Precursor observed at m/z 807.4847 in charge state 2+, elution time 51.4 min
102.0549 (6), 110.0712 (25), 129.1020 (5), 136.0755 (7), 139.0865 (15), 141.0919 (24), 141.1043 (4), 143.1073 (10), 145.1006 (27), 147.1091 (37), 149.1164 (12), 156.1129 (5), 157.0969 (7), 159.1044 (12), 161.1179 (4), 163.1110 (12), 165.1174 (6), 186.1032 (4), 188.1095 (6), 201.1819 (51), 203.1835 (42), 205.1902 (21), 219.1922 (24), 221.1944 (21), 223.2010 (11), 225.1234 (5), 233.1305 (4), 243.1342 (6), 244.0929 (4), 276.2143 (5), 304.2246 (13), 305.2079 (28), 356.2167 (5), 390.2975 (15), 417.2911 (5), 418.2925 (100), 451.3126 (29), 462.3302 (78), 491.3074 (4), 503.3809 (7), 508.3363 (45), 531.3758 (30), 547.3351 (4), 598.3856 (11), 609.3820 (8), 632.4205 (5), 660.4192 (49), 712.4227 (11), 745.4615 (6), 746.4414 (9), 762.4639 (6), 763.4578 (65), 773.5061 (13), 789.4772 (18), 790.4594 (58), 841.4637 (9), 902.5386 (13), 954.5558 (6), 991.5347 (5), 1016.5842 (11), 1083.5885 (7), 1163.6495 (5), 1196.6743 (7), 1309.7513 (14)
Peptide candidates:
* (+304.21)-LIEIENFK(+304.21): 0.99
PTMs: an iTRAQ 8-plex tag on the N-terminus and an iTRAQ 8-plex tag on K8 | Calculated mass: 1612.9650 Da | Share of listed intensity explained: 33% | Cleavages seen: 7 of 7 | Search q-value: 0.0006 | From protein: RecF/RecN/SMC N-terminal domain-containing protein (A0A452G5J4) | Location: 6-13 | Observed mass: 1612.955 Da
Ions assigned: 451.3126 y1+ +K(+304.21), 598.3856 y2+ +F, 712.4227 y3+ +N, 841.4637 y4+ +E, 954.5558 y5+ +I, 1083.5885 y6+ +E, 1196.6743 y7+ +I, 418.2925 b1+ +(+304.21)-L, 531.3758 b2+ +I, 660.4192 b3+ +E, 773.5061 b4+ +I, 902.5386 b5+ +E, 1016.5842 b6+ +N, 1163.6495 b7+ +F, 390.2975 a1+, 503.3809 a2+, 632.4205 a3+, 356.2167 int. IEI, 102.0549 imm. E, 305.2079 intact tag

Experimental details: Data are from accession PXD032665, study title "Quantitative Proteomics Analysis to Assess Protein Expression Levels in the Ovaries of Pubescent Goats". The specimen is from Capra hircus. Recorded for this sample: strain: Anhui white goat; material: ovary; itraq mix: prepubertal and pubertal ovaries. Proteolytic enzyme: trypsin. Measured on Q Exactive HF.